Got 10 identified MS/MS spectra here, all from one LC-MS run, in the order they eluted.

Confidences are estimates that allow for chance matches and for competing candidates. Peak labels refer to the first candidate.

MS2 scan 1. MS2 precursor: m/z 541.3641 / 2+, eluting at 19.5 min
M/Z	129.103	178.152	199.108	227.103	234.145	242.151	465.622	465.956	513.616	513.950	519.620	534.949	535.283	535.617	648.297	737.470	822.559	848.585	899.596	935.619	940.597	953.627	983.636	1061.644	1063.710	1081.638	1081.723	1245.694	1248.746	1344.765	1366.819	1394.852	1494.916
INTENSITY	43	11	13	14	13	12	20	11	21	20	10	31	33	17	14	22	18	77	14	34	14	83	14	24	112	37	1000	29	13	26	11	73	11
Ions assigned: 234.145 y2 +SK, 953.627 y8, 848.585 b7, 935.619 b8 +S, 129.103 y1-H2O, 1081.723 p
Sequences that fit:
1. KIRKPPKSK, 0.90
Precursor mass error: +0.5 ppm

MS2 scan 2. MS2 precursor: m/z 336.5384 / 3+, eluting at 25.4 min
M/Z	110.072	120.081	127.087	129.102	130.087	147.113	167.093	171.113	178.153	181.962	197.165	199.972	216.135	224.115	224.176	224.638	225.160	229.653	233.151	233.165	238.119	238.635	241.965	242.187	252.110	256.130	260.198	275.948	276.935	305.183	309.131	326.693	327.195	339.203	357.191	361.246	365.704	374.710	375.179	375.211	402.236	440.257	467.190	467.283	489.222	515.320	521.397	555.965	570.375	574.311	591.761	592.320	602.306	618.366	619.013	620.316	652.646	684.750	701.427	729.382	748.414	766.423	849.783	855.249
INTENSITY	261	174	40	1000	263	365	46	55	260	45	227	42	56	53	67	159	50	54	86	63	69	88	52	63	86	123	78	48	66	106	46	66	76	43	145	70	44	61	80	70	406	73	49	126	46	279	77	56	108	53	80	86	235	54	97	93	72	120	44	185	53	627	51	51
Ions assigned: 147.113 y1 +K, 260.198 y2 +L, 361.246 y3 +T, 229.653 y4(2+) +P, 515.320 y5 +G, 326.693 y6(2+) +H, 766.423 y8 +GG, 440.257 y9(2+) +I, 242.187 b2 +KI, 748.414 b8, 374.710 b8(2+), 129.102 y1-H2O, 130.087 y1-NH3, 224.176 b2-H2O, 225.160 b2-NH3, 339.203 b4-NH3, 238.635 b5-NH3(2+), 365.704 b8-H2O(2+), 238.119 int(GPT-H2O), 252.110 int(GGH), 256.130 int(GPT), 309.131 int(GGHG), 110.072 immonium H
Sequences that fit:
1. KIGGHGPTLK, 0.99
Precursor mass error: +1.0 ppm

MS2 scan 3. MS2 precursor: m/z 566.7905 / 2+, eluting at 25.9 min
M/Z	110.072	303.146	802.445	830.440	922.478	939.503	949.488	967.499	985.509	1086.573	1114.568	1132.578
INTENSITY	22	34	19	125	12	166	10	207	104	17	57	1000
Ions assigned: 303.146 y2 +HF, 830.440 b7, 967.499 b8 +H, 949.488 b8-H2O, 802.445 a7, 939.503 a8, 1132.578 p, 110.072 immonium H
Sequences that fit:
1. KRVETSEHF, 0.90
Precursor mass error: -0.7 ppm

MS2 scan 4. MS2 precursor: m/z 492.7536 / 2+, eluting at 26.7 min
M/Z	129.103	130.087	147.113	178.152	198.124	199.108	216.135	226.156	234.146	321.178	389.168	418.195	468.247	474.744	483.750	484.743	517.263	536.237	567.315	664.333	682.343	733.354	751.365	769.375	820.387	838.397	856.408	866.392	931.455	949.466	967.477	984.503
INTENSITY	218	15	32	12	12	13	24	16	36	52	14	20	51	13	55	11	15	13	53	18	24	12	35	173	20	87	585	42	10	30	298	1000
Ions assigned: 147.113 y1 +K, 234.146 y2 +S, 321.178 y3 +S, 468.247 y4 +F, 567.315 y5 +V, 682.343 y6 +D, 769.375 y7 +S, 856.408 y8 +S, 216.135 b2 +KS, 418.195 b4 +SD, 517.263 b5 +V, 664.333 b6 +F, 751.365 b7 +S, 838.397 b8 +S, 129.103 y1-H2O, 130.087 y1-NH3, 198.124 b2-H2O, 199.108 b2-NH3, 733.354 b7-H2O, 820.387 b8-H2O, 483.750 p-H2O(2+), 984.503 p, 389.168 int(SSDV)
Sequences that fit:
1. KSSDVFSSK, 0.99
Precursor mass error: +0.3 ppm

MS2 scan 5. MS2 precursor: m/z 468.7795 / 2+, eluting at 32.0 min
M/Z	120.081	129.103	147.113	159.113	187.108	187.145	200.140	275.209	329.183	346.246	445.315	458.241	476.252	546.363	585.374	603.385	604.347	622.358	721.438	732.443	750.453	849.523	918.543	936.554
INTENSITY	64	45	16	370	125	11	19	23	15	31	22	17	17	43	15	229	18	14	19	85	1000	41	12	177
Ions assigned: 147.113 y1 +K, 275.209 y2 +K, 346.246 y3 +A, 445.315 y4 +V, 546.363 y5 +T, 603.385 y6 +G, 750.453 y7 +F, 849.523 y8 +V, 187.108 b2 +SV, 129.103 y1-H2O, 585.374 y6-H2O, 732.443 y7-H2O, 159.113 a2, 936.554 p, 200.140 int(AK), 329.183 int(GTVA), 120.081 immonium F
Sequences that fit:
1. SVFGTVAKK, 0.99
Precursor mass error: +0.5 ppm

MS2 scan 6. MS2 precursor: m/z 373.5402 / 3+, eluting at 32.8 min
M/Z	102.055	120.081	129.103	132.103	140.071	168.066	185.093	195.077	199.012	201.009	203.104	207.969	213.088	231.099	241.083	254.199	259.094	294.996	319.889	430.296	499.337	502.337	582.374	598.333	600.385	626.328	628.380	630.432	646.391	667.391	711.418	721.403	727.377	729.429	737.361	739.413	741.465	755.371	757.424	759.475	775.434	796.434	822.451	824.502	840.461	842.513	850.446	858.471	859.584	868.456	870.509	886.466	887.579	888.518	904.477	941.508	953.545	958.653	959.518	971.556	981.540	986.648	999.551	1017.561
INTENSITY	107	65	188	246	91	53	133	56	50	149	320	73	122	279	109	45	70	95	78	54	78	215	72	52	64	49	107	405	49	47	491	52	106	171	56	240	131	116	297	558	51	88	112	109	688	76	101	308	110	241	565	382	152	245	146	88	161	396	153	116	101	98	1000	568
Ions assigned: 132.103 y1 +I, 502.337 y4 +RTL, 630.432 y5 +K, 759.475 y6 +E, 888.518 y7 +E, 1017.561 y8 +E, 231.099 b2 +TE, 741.465 y6-H2O, 870.509 y7-H2O, 999.551 y8-H2O, 213.088 b2-H2O, 755.371 b6-H2O, 203.104 a2, 241.083 int(EE-H2O), 259.094 int(EE), 499.337 int(KRTL), 102.055 immonium E
Sequences that fit:
1. TEEEKRTLI, 0.99
Precursor mass error: +0.8 ppm

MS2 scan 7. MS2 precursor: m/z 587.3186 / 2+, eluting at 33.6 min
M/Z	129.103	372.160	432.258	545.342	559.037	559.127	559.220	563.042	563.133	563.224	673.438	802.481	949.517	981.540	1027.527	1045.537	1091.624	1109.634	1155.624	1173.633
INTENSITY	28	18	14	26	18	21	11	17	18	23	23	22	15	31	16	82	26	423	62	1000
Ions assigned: 432.258 y3 +REK, 545.342 y4 +L, 673.438 y5 +K, 802.481 y6 +E, 949.517 y7 +M(ox), 372.160 b3 +(pyro)-QLM(ox), 1027.527 b8, 129.103 y1-H2O, 1173.633 p
Sequences that fit:
1. (pyro)-QLM(ox)EKLREK, 0.90
Precursor mass error: +0.3 ppm

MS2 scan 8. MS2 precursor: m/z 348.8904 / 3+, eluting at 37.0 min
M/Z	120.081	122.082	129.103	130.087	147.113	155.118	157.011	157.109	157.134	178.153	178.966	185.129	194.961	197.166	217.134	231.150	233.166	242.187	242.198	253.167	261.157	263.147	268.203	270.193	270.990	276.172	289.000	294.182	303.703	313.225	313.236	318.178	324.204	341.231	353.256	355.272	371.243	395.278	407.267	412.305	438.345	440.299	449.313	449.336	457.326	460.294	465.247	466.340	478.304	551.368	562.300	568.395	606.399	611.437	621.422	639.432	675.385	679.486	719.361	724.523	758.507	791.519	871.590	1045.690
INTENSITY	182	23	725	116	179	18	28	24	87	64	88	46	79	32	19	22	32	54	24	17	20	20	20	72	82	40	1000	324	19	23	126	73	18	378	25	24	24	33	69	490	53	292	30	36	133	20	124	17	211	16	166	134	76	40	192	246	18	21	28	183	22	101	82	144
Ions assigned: 147.113 y1 +K, 261.157 y2 +N, 318.178 y3 +G, 465.247 y4 +F, 562.300 y5 +P, 675.385 y6 +I, 242.187 b2 +KL, 129.103 y1-H2O, 130.087 y1-NH3, 353.256 b3-NH3, 466.340 b4-NH3, 120.081 immonium F
Sequences that fit:
1. KLKIPFGNK, 0.90
Precursor mass error: +0.2 ppm

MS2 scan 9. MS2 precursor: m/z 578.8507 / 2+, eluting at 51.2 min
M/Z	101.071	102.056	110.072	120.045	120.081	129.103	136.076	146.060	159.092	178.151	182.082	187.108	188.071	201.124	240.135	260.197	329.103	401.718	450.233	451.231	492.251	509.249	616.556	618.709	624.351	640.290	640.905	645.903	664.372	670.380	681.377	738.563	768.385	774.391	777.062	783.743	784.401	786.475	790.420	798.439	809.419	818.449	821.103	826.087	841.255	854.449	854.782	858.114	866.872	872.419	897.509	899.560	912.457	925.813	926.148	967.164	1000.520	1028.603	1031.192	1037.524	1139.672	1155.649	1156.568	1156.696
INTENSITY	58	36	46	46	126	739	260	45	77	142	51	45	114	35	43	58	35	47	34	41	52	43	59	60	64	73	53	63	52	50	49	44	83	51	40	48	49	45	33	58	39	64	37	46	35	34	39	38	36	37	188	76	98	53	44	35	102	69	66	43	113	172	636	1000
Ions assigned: 260.197 y2 +KI, 786.475 y7, 899.560 y8 +L, 1028.603 y9 +E, 670.380 b6, 798.439 b7 +Q, 897.509 b8 +V, 240.135 b2-H2O, 1156.696 p, 101.071 immonium Q, 102.056 immonium E
Sequences that fit:
1. KELEGLQVKI, 0.90
Precursor mass error: +0.5 ppm

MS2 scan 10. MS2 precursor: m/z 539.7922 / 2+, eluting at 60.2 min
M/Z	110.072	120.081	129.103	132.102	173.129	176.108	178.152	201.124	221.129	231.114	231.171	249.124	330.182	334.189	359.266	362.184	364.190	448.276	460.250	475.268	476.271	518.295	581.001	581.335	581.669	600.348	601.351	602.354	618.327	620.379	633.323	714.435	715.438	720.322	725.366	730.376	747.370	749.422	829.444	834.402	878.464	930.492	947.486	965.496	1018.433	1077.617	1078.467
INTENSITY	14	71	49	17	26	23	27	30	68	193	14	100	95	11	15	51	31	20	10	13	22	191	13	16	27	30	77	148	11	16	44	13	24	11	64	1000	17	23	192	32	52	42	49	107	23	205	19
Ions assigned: 132.102 y1 +L, 231.171 y2 +V, 359.266 y3 +K, 620.379 y5 +NF, 749.422 y6 +E, 878.464 y7 +E, 965.496 y8 +S, 201.124 b2 +LS, 720.322 b6, 947.486 b8 +KV, 173.129 a2, 120.081 immonium F
Sequences that fit:
1. LSEENFKVL, 0.90
Precursor mass error: -0.7 ppm

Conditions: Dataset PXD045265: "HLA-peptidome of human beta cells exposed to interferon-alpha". Biological source: Homo sapiens. Immunopeptidomics of the human ECN90 beta-cell line, resting or exposed to interferon-alpha, to see how the cytokine changes the HLA class I peptide repertoire. Only interferon-alpha-treated runs are present in this subset, with biological replicates split into odd and even HPLC fractions. Conditions of this sample: strain: ECN90 beta-cell line; material: pancreatic beta cells; treatment: interferon-alpha; fraction: even HPLC fractions pool. These peptides were analyzed without prior protease digestion. MS/MS acquired on Q Exactive HF.